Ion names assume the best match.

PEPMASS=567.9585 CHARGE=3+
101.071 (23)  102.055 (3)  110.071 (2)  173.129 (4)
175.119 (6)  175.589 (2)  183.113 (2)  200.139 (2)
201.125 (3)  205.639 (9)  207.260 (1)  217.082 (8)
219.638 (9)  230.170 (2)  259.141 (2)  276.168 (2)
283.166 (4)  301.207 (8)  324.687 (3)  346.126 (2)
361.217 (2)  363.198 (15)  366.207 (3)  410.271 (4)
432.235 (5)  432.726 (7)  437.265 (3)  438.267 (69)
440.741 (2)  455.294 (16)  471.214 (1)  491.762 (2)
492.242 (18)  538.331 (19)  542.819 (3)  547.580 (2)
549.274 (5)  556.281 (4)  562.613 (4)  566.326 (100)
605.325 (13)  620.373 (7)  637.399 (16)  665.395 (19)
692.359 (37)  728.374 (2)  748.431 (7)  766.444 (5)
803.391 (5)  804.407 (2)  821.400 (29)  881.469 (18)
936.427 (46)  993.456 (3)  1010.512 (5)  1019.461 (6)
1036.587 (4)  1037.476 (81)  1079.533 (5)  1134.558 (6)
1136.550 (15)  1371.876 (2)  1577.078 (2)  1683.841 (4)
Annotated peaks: 175.119 y1, 276.168 y2, 363.198 y3, 492.242 y4, 605.325 y5, 692.359 y6, 821.400 y7, 936.427 y8, 1037.476 y9, 1136.550 y10, 301.207 b1, 438.267 b2, 219.638 b2^2, 566.326 b3, 665.395 b4, 766.444 b5, 881.469 b6, 1010.512 b7, 549.274 b8^2, 259.141 y2-NH3, 803.391 y7-H2O, 1019.461 y9-H2O, 324.687 b4-NH3^2, 748.431 b5-H2O, 432.235 b6-H2O^2, 432.726 b6-NH3^2, 1079.533 b8-H2O, 410.271 a2, 538.331 a3, 637.399 a4, 173.129 int(VT-CO), 183.113 int(VT-H2O), 201.125 int(VT), 217.082 int(TD), 346.126 int(TDE), 101.071 Imm-Q, 102.055 Imm-E, 110.071 Imm-H, 230.170 whole tag
Assignment: (+229.16)-AHQVTDESLESTR (secure, 99%)
Elemental formula: C67[13C]4H117N20[15N]O27
Theoretical neutral mass: 1700.8532 Da
Precursor mass error: +0.3 ppm
Matched intensity: 87%
Backbone bonds with an ion: 12 of 12
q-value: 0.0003
Source protein: Synaptosomal-associated protein 23 (Snap23, O09044)
Protein positions: 13-25
Taxon: Mus musculus
Measured neutral mass: 1700.854 Da
Residues the ladder does not order: none

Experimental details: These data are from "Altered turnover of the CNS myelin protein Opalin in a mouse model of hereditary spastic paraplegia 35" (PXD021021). Material from Mus musculus was analysed. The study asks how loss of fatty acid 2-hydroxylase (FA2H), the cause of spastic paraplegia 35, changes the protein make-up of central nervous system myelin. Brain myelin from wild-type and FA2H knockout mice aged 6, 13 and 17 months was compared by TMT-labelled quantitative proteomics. Experimental condition: material: brain myelin; mixed conditions: wild type and FA2H knockout at 6, 13 and 17 months. Enzyme: trypsin. Spectra from LTQ Orbitrap Velos. Where isotope peaks gave a fragment's charge, it was converted to its singly charged m/z.